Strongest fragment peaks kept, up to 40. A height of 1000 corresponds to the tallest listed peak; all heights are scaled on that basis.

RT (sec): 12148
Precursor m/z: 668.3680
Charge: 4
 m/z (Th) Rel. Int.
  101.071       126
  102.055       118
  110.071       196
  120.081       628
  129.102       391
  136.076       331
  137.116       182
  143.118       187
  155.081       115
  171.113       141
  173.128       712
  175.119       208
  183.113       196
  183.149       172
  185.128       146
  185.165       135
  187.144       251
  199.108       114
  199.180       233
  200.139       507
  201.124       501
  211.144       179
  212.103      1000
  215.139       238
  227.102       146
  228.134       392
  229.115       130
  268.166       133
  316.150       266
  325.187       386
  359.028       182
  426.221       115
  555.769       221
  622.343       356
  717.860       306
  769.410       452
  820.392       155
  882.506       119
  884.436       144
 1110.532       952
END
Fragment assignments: 212.103 int PN; 1110.532 y9; 173.128 a2; 120.081 imm. F; 200.139 int NL-CO; 201.124 b2; 769.410 y6; 228.134 int NL; 325.187 int PNL; 622.343 y5; 717.860 y12++; 316.150 b3; 187.144 int LT-CO; 215.139 int LT; 555.769 y9++; 175.119 y1; 110.071 imm. H; 183.113 b2-H2O; 143.118 int LG-CO; 211.144 int PL; 183.149 int PL-CO; 227.102 int PE; 884.436 y7; 171.113 int LG; 268.166 int GPL; 102.055 imm. E; 426.221 y3; 155.081 int GP; 199.108 int PE-CO
Best hit: SLDLTGPLLLGGVPNLPEDFPVHNR 90%
PTMs: none
Calculated monoisotopic mass: 2669.4177 Da
Precursor mass error: +9.4 ppm
Matched intensity: 81%
Organism: Homo sapiens
Precursor neutral mass: 2669.443 Da
Order taken from the database: S1-L2, L4-V13, P14-L16, P17-E18, P21-V22, H23-N24

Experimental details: The material is from Homo sapiens. Recorded for this sample: material: breast tumour tissue (FFPE) spiked with super-SILAC mix. Proteolysis: trypsin. Fragmentation was carried out by HCD.